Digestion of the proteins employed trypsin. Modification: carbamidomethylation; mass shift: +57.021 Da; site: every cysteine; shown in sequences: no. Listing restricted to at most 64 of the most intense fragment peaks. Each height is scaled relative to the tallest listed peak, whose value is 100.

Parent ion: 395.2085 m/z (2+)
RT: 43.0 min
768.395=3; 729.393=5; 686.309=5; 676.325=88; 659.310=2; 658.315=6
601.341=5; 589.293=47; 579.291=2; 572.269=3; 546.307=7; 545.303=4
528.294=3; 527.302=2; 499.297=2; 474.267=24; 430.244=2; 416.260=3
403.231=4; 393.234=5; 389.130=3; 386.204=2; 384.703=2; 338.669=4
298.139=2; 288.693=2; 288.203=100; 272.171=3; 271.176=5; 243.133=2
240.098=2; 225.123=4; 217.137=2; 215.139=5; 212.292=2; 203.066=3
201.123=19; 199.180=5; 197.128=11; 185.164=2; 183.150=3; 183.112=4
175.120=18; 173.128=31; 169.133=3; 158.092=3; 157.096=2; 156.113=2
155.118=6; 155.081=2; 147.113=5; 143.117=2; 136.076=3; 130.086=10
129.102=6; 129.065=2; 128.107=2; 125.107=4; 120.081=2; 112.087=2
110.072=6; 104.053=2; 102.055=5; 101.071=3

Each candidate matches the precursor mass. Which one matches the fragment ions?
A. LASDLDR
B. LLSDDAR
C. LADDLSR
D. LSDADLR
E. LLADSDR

D, LSDADLR. Tally of matched b and y ions: 4 for A, 3 for B, 3 for C, 8 for D and 3 for E.

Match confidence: secure
Fragment annotation: 112.087: immonium R-NH3, 158.092: y1-NH3, 173.128: a2, 175.120: y1, 183.112: b2-H2O, 201.123: b2, 203.066: int. SD, 271.176: y2-NH3, 288.203: y2, 298.139: b3-H2O, 338.669: y6^2, 386.204: precursor-H2O^2, 389.130: int. SDAD, 403.231: y3, 474.267: y4, 572.269: y5-NH3, 589.293: y5, 658.315: y6-H2O, 676.325: y6